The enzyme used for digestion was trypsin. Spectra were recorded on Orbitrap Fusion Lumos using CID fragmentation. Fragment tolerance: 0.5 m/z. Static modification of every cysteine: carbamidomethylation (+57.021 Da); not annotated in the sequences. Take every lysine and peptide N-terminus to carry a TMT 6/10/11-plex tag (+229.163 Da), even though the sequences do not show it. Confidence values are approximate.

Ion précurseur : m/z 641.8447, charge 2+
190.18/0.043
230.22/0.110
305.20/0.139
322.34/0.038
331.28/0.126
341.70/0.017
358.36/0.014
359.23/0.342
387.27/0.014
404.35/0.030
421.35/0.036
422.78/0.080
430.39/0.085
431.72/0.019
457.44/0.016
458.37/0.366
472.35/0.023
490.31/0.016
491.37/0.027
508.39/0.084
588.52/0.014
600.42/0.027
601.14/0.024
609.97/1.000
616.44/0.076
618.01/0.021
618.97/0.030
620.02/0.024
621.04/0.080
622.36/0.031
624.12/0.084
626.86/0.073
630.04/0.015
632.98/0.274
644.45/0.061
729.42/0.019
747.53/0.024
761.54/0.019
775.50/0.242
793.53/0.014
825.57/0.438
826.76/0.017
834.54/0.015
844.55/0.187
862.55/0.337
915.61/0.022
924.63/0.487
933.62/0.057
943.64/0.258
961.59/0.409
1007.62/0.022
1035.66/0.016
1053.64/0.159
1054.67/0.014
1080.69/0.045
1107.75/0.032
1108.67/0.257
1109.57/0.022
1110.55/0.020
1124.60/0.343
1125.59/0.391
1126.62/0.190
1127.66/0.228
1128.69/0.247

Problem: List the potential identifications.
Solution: EVWMSVFR, probability 0.99

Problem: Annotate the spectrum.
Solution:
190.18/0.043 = unknown
230.22/0.110 = unknown
305.20/0.139 = y2-NH3+
322.34/0.038 = y2+
331.28/0.126 = a1+
341.70/0.017 = unknown
358.36/0.014 = unknown
359.23/0.342 = b1+
387.27/0.014 = unknown
404.35/0.030 = unknown
421.35/0.036 = y3+
422.78/0.080 = unknown
430.39/0.085 = a2+
431.72/0.019 = unknown
457.44/0.016 = unknown
458.37/0.366 = b2+
472.35/0.023 = unknown
490.31/0.016 = unknown
491.37/0.027 = y4-NH3+
508.39/0.084 = y4+
588.52/0.014 = unknown
600.42/0.027 = unknown
601.14/0.024 = unknown
609.97/1.000 = unknown
616.44/0.076 = a3+
618.01/0.021 = unknown
618.97/0.030 = unknown
620.02/0.024 = unknown
621.04/0.080 = unknown
622.36/0.031 = y5-NH3+
624.12/0.084 = unknown
626.86/0.073 = unknown
630.04/0.015 = unknown
632.98/0.274 = prec-H2O++
644.45/0.061 = b3+
729.42/0.019 = unknown
747.53/0.024 = a4+
761.54/0.019 = unknown
775.50/0.242 = b4+
793.53/0.014 = unknown
825.57/0.438 = y6+
826.76/0.017 = y6+ M+1
834.54/0.015 = unknown
844.55/0.187 = b5-H2O+
862.55/0.337 = b5+
915.61/0.022 = unknown
924.63/0.487 = y7+
933.62/0.057 = a6+
943.64/0.258 = b6-H2O+
961.59/0.409 = b6+
1007.62/0.022 = unknown
1035.66/0.016 = unknown
1053.64/0.159 = unknown
1054.67/0.014 = unknown
1080.69/0.045 = a7+
1107.75/0.032 = unknown
1108.67/0.257 = b7+
1109.57/0.022 = b7+ M+1
1110.55/0.020 = unknown
1124.60/0.343 = unknown
1125.59/0.391 = unknown
1126.62/0.190 = unknown
1127.66/0.228 = unknown
1128.69/0.247 = unknown

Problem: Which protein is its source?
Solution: Lysine-specific demethylase 2A (KDM2A, Q9Y2K7), residues 896 to 903.

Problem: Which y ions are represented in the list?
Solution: y2, y3, y4, y6 and y7.

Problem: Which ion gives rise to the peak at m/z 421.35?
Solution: You are looking at y3+ at m/z 421.35, which corresponds to the last 3 residues (VFR), charge 1+.